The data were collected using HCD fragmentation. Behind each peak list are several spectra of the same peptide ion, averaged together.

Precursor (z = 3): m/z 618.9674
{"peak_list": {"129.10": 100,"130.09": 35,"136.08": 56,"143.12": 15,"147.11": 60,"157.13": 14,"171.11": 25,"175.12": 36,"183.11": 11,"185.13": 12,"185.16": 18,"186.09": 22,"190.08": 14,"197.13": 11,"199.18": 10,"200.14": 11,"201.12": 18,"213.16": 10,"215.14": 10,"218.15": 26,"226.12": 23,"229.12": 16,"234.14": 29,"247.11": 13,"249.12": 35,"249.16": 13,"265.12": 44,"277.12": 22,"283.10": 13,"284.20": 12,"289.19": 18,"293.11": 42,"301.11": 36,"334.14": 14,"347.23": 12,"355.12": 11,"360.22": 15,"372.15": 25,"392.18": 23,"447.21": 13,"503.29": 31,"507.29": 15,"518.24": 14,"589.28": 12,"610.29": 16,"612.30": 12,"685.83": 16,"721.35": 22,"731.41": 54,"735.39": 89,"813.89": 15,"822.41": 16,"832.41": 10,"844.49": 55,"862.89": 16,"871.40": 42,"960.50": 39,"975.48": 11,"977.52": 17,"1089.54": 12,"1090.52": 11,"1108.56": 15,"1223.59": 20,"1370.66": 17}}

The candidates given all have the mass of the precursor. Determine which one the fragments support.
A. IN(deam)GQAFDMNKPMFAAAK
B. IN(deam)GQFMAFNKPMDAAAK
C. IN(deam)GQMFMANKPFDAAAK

Best fit: A
A count of matched b and y ions gives 16 for A, 8 for B and 8 for C.

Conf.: 99%
Peak labels:
129.10  y(1)-H2O
735.39  y(7)
147.11  y(1)
871.40  y(16)^2
960.50  y(9)-NH3
301.11  internal N(deam)GQ
130.09  y(1)-NH3
218.15  y(2)
372.15  internal N(deam)GQA
721.35  y(13)^2
1223.59  y(11)
289.19  y(3)
201.12  a(2)
977.52  y(9)
1370.66  y(12)
685.83  y(12)^2
862.89  y(16)-NH3^2
229.12  b(2)
360.22  y(4)
813.89  y(15)^2
1108.56  y(10)
507.29  y(5)
518.24  internal PMFAA
334.14  internal AFD
447.21  internal PMFA
612.30  y(11)^2
589.28  internal PMFAAA
200.14  y(2)-H2O